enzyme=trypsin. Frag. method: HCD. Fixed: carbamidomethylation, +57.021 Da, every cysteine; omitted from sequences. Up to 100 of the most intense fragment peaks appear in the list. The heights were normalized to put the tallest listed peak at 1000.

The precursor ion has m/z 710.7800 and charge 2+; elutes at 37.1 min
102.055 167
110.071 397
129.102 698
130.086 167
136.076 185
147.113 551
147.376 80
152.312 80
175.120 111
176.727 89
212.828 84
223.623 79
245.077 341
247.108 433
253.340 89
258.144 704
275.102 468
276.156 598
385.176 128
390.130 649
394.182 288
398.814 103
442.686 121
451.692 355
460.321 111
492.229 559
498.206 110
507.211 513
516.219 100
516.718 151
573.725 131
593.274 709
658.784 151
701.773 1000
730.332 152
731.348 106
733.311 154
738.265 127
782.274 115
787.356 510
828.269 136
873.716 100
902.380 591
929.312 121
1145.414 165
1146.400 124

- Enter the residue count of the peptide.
  The peptide has 12 residues.

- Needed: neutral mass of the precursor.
  Using (m/z − 1.00728) × 2, the mass is 1419.545 Da.

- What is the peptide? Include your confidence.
  - [Gln->pyro-Glu]-QYDEDGHTSEEK 99%

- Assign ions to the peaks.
  147.113 [y1], 276.156 [y2], 492.229 [y4], 593.274 [y5], 730.332 [y6], 787.356 [y7], 394.182 [y7²⁺], 902.380 [y8], 451.692 [y8²⁺], 516.219 [y9²⁺], 573.725 [y10²⁺], 275.102 [b2], 390.130 [b3], 828.269 [b7], 929.312 [b8], 1145.414 [b10], 129.102 [y1-H2O], 130.086 [y1-NH3], 258.144 [y2-H2O], 385.176 [y7-H2O²⁺], 442.686 [y8-H2O²⁺], 507.211 [y9-H2O²⁺], 247.108 [a2], 701.773 [p-H2O²⁺], 245.077 [internal DE], 102.055 [imm(E)], 110.071 [imm(H)], 136.076 [imm(Y)]

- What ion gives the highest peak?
  The ion p-H2O²⁺ accounts for m/z 701.773: the whole peptide after loss of water.

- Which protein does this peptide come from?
  Kinesin light chain 4 (KLC4, Q9NSK0), residues 155 to 166.

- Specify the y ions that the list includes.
  y1, y2, y4, y5, y6, y7, y8, y9 and y10.

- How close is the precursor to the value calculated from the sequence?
  Theoretical m/z = 710.7786, thus error = +2.0 ppm.